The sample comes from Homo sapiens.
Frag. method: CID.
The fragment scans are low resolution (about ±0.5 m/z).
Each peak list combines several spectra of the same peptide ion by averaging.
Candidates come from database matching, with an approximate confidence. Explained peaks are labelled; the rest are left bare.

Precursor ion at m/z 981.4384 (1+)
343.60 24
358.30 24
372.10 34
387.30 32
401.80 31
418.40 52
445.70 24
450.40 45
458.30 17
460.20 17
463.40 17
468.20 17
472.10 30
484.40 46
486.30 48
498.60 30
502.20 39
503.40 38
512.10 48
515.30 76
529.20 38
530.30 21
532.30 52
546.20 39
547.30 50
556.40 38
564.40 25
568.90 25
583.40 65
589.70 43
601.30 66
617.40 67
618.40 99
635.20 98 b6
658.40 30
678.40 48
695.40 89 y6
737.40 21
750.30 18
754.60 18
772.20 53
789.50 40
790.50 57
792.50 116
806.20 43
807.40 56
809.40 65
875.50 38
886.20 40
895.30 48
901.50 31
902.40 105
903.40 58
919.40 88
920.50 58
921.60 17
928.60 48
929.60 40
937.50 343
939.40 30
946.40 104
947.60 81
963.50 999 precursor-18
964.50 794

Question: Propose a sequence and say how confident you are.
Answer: ATNYNAGDR (99%)